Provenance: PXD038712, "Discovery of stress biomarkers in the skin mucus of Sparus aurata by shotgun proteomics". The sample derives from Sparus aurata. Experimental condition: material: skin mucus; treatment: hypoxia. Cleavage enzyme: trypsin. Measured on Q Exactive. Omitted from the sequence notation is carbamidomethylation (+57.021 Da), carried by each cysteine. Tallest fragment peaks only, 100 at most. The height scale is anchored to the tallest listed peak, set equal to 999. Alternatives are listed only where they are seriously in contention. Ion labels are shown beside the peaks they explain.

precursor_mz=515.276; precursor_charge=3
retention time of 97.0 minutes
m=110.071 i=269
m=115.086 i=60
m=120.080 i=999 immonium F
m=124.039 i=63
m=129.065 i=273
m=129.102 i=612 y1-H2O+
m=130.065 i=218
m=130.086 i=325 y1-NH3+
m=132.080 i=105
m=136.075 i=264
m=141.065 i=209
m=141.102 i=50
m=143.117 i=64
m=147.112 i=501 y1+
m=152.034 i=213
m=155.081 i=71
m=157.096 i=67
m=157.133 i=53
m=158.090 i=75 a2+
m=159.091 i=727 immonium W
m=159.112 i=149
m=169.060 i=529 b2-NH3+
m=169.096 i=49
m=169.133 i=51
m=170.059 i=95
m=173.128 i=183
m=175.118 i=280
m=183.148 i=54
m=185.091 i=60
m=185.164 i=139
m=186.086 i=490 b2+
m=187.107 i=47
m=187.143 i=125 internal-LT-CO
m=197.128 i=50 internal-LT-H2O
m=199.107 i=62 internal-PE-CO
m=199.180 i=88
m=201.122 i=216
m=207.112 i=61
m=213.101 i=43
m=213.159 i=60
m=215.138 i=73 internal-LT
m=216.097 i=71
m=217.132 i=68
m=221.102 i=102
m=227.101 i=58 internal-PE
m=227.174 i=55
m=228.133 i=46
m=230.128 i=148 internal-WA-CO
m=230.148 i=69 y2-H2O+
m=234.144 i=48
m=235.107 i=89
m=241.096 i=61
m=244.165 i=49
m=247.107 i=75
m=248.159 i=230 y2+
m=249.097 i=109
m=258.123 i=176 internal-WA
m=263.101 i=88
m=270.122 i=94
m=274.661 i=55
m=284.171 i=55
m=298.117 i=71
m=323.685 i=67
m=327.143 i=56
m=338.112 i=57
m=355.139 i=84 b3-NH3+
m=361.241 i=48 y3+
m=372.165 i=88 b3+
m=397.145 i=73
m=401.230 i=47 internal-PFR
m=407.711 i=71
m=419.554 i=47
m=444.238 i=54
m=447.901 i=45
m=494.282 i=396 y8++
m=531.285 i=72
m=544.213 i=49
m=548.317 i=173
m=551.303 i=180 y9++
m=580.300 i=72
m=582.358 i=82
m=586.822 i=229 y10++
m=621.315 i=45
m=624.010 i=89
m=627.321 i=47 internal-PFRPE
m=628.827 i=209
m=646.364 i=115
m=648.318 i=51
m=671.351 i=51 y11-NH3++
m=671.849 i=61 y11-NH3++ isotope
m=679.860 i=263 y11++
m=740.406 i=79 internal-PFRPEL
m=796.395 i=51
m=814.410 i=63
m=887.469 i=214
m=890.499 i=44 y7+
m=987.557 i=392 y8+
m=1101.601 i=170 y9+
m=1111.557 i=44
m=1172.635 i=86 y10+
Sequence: GQWANPFRPELTK (confidence 0.90)
Elemental formula: C71H106N20O19
Theoretical neutral mass: 1542.7943 Da
Share of listed intensity explained: 54%
Cleavages seen: 8 of 12
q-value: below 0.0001
Organism: Sparus aurata
Precursor neutral mass: 1542.806 Da